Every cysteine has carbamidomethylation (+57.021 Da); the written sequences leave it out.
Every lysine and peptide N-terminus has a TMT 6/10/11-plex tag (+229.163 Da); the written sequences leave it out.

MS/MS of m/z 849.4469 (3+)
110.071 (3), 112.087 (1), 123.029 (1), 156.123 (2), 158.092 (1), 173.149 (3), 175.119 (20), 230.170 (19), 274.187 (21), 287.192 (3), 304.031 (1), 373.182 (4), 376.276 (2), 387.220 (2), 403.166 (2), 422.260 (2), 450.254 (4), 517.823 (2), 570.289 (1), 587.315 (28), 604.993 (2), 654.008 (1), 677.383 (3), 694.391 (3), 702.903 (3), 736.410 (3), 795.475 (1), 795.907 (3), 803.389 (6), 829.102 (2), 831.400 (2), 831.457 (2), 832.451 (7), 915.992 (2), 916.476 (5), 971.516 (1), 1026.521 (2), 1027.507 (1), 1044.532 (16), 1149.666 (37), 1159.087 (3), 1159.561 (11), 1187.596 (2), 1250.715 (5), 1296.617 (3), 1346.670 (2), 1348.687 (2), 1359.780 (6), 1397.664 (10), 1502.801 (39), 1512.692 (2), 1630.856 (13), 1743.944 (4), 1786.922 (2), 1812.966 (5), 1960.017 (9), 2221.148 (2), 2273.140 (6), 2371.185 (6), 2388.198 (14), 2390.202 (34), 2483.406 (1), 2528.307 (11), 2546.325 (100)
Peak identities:
* 110.07 = imm H
* 112.09 = imm R-NH3
* 158.09 = y1-NH3
* 175.12 = y1
* 230.17 = intact tag
* 274.19 = y2
* 287.19 = b1
* 422.26 = a2
* 450.25 = b2
* 517.82 = b5^2
* 570.29 = y5-NH3
* 587.32 = y5
* 677.38 = b4
* 694.39 = b8^2
* 803.39 = y7
* 915.99 = b12^2
* 916.48 = y8
* 971.52 = b13-H2O^2
* 1026.52 = y9-H2O
* 1027.51 = y9-NH3
* 1044.53 = y9
* 1149.67 = b6
* 1159.56 = y10
* 1250.72 = b7
* 1296.62 = y11
* 1397.66 = y12
* 1502.80 = b9
* 1512.69 = y13
* 1630.86 = b10
* 1743.94 = b11
* 1812.97 = b12-H2O
* 1960.02 = b13
* 2273.14 = b16
* 2546.33 = parent
Best hit: GYLNKDTHDQLSEPSEVR
Reliability: firm
Modifications: only the fixed ones
Elemental formula: C104[13C]8H178N28[15N]2O37
Matched intensity: 75%
Backbone bonds with an ion: 14 of 17
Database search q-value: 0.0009
Protein's organism: Homo sapiens
Precursor neutral mass: 2545.319 Da

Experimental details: The sample analysed here came from Homo sapiens. Experimental condition: material: esophageal biopsy; multiplexed: Barrett's esophagus, paired adjacent normal and non-Barrett's control biopsies. The enzyme used for digestion was trypsin. What were the spectra measured on? Q Exactive HF-X. Where isotope peaks gave a fragment's charge, it was converted to its singly charged m/z.